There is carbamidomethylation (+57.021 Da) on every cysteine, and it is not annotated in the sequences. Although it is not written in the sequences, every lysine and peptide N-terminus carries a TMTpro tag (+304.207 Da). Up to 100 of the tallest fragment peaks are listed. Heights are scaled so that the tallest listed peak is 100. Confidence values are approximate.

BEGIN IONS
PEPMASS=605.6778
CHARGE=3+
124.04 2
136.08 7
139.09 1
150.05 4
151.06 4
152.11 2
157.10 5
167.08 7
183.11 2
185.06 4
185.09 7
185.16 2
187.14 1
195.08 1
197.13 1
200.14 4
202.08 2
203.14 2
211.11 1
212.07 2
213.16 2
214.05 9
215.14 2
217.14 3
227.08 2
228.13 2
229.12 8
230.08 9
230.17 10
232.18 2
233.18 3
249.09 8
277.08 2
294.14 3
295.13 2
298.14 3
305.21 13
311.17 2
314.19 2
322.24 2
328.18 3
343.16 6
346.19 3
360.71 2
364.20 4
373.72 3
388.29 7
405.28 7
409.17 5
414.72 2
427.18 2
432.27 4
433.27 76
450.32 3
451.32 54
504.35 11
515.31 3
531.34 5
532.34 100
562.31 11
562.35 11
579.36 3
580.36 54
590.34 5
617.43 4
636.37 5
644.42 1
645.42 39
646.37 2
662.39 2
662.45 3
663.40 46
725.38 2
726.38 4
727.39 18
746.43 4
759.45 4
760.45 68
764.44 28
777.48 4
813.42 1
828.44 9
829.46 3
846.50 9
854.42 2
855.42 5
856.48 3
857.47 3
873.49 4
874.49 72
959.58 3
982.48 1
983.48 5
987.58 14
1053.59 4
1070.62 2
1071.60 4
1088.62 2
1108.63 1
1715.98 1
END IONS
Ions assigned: 451.32 y1 +K, 580.36 y2 +E, 727.39 y3 +M[Oxidation], 364.20 y3++, 828.44 y4 +T, 414.72 y4++, 433.27 b1 +Q, 532.34 b2 +V, 645.42 b3 +L, 760.45 b4 +D, 874.49 b5 +N, 987.58 b6 +L, 1088.62 b7 +T, 562.35 y2-H2O, 663.40 y3-CH4SO, 764.44 y4-CH4SO, 515.31 b2-NH3, 856.48 b5-H2O, 857.47 b5-NH3, 1070.62 b7-H2O, 1071.60 b7-NH3, 405.28 a1, 504.35 a2, 617.43 a3, 846.50 a5, 959.58 a6, 185.16 internal VL-CO, 187.14 internal LT-CO, 197.13 internal LT-H2O, 200.14 internal NL-CO, 202.08 internal DN-CO, 213.16 internal VL, 215.14 internal LT, 228.13 internal NL, 229.12 internal LD, 230.08 internal DN, 249.09 internal TM[Oxidation], 277.08 internal M[Oxidation]E, 328.18 internal VLD, 343.16 internal LDN, 305.21 whole tag
ID: QVLDNLTM[Oxidation]EK
Assignment confidence: 99%
Chemical formula: C66[13C]14H137N15[15N]4O25S
Calculated mass: 1814.0105 Da
Error: +0.6 ppm
Explained intensity: 78%
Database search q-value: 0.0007
Species: Homo sapiens

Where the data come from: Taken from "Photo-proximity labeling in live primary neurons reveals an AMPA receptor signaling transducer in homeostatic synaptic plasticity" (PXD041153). Organism(s): Rattus norvegicus. Conditions of this sample: material: primary neurons. Peptides were generated by digestion with trypsin. The mass spectrometer was Orbitrap Exploris 480. Multiply charged fragments may be listed at their singly charged m/z, since the data were charge-deconvoluted.